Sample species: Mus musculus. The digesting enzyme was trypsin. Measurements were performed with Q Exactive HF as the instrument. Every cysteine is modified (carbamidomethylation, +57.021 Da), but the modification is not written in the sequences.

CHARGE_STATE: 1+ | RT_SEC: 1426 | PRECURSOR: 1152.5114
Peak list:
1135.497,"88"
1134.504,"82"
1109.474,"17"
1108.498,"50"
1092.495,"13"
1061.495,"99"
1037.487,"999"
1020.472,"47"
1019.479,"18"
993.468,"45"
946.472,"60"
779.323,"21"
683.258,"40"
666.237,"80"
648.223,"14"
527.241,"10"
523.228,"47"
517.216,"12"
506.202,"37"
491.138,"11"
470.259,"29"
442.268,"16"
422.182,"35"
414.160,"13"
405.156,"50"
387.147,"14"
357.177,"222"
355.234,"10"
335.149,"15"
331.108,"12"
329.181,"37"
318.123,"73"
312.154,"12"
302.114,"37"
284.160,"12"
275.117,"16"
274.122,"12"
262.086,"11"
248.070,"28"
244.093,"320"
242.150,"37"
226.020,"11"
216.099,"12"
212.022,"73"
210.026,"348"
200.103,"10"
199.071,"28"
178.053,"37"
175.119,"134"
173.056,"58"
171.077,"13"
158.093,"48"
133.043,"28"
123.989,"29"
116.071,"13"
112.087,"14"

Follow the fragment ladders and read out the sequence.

Precursor neutral mass is 1151.504 Da (m/z 1152.5114, charge state 1+).

y ladder, read from the C-terminal end, beginning with water plus a proton (19.018):
y1 175.119: +156.101 = R
y2 335.149: +160.030 = C(+57.02)
y3 422.182: +87.033 = S
y4 523.228: +101.046 = T
y5 683.258: +160.030 = C(+57.02)
y ion 1037.487: +354.229 = an unassigned stretch
From the last y ion to the whole peptide (MH+): 115.02 = D

With a proton (1.007) as the starting point, the b ladder from the N-terminus reads:
b2 173.056: +172.049 = tentatively D + G, order unknown
b3 244.093: +71.037 = A
b4 357.177: +113.084 = L/I
b5 470.259: +113.082 = L/I

Across the two ladders, b 173.056 to the complement of y 1037.487: 57.02 = G

With a calculated mass of 1151.506 Da, DGALICTSCR is the matched peptide. The ladders do not distinguish L from I.

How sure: high
Assigned peaks:
- 1037.487: y9
- 244.093: b3
- 357.177: b4
- 175.119: y1
- 1135.497: p-NH3
- 1134.504: p-H2O
- 666.237: y5-NH3
- 173.056: b2
- 523.228: y4
- 1020.472: y9-NH3
- 683.258: y5
- 242.150: int(GAL)
- 329.181: a4
- 422.182: y3
- 470.259: b5
- 133.043: Imm-C(cam)
- 248.070: int(SC)
- 779.323: y6-NH3
- 1019.479: y9-H2O
- 442.268: a5
- 335.149: y2
- 112.087: Imm-R-NH3
- 274.122: int(IC)
- 216.099: a3
- 262.086: int(CT)
- 355.234: int(GALI)